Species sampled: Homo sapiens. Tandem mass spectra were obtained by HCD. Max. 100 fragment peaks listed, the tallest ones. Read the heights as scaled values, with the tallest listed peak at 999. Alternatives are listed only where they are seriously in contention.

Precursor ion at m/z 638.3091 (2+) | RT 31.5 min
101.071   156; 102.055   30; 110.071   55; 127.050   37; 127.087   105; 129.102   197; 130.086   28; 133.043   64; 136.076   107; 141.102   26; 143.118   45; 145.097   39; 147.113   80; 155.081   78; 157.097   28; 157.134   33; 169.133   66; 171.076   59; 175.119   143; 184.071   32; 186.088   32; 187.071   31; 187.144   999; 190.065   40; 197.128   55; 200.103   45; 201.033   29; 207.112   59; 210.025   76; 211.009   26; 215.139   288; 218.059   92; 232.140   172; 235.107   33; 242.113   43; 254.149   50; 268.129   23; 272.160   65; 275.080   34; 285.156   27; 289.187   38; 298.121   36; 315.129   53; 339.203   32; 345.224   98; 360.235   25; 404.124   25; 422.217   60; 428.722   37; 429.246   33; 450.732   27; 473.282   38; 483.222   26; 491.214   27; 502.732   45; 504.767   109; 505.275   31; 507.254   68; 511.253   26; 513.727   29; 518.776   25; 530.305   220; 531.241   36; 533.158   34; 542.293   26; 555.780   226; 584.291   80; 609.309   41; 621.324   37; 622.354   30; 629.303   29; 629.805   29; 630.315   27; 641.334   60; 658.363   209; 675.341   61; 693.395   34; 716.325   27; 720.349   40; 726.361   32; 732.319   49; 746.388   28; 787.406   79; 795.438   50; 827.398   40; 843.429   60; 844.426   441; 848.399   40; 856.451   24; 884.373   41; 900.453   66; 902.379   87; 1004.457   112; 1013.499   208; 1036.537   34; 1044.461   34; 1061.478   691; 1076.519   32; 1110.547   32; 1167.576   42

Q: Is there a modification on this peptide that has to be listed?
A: Yes. Modification entry: carbamidomethylation on C4.

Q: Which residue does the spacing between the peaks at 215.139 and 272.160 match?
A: gap=57.021; residue=glycine (G); residue mass=57.021

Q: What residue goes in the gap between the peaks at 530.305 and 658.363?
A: Delta = 128.058; match: glutamine (Q) (residue mass 128.059).

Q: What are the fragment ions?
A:
y1+ +R: 175.119
y2+ +G: 232.140
y3+ +L: 345.224
y4+ +Q: 473.282
y5+ +G: 530.305
y6+ +Q: 658.363
y7+ +E: 787.406
y8+ +G: 844.426
y9+ +C(cam): 1004.457
y9++: 502.732
y10+ +G: 1061.478
y10++: 531.241
b2+ +TL: 215.139
b3+ +G: 272.160
y6-NH3+: 641.334
y8-NH3+: 827.398
b2-H2O+: 197.128
b3-H2O+: 254.149
a2+: 187.144
precursor-H2O++: 629.303
internal-QG: 186.088
internal-GE: 187.071
internal-GC(cam)-CO: 190.065
internal-GC(cam): 218.059
internal-GC(cam)G: 275.080
internal-GEQ: 315.129
internal-GC(cam)GE: 404.124
imm(Q): 101.071
imm(E): 102.055
imm(C(cam)): 133.043
precursor-H2O++ isotope: 629.805

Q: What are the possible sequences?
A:
1. TLGC(cam)GEQGQLGR	confident

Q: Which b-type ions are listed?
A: b2 and b3.